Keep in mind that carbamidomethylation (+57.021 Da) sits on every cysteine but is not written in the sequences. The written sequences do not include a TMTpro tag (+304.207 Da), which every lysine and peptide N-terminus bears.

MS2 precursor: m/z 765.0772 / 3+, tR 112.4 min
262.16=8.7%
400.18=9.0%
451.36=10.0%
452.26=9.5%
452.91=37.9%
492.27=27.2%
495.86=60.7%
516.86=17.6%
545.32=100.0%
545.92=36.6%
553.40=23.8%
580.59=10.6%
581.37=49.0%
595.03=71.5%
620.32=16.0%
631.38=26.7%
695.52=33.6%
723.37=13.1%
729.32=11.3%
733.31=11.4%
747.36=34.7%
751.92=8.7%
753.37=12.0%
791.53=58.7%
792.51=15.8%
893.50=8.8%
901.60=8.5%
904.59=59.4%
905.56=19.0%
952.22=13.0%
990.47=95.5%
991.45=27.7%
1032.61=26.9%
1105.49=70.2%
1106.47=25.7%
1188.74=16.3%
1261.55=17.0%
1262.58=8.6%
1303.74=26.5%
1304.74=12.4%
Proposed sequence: YIPLIQGVDPCLQTESR (confidence 99%)
Elemental formula: C95[13C]7H166N24[15N]2O31S
Precursor mass error: -0.5 ppm
Share of listed intensity explained: 79%
From protein: Disco-interacting protein 2 homolog A (Dip2a, F1LZ43)
Organism: Rattus norvegicus
Measured neutral mass: 2292.210 Da
Stretches of unproven order: Y1-I2, P3-L4, G7-V8, S16-R17
Identified fragments: y2 (262.16); y4 (492.27); y5 (620.32); y6 (733.31); y7 (893.50); y8 (990.47); y8++ (495.86); y9 (1105.49); y11 (1261.55); y11++ (631.38); y12++ (695.52); y13++ (751.92); b2 (581.37); b4 (791.53); b5 (904.59); b5++ (452.91); b6 (1032.61); b6++ (516.86); b8 (1188.74); b8++ (595.03); b9 (1303.74); b13++ (901.60); b14++ (952.22); a2 or y9++ (553.40); b4 M+1 (792.51); b5 M+1 (905.56); y8 M+1 (991.45); y9 M+1 (1106.47); y11 M+1 (1262.58); b9 M+1 (1304.74)

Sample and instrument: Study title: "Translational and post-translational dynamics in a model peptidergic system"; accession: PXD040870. The analysed material came from Rattus norvegicus. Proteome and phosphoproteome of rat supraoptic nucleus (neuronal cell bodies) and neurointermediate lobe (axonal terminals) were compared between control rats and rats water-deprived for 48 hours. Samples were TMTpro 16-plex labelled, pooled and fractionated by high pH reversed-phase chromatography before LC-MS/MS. Recorded for this sample: strain: Sprague Dawley; material: supraoptic nucleus (neuronal cell bodies); group: treatments mixed within TMT plex: control and 48 h water deprivation; fraction: 13. The enzyme used for digestion was trypsin. Instrument and fragmentation method: Orbitrap Fusion Lumos, CID. Fragments were measured at unit resolution, so match them within 0.5 m/z.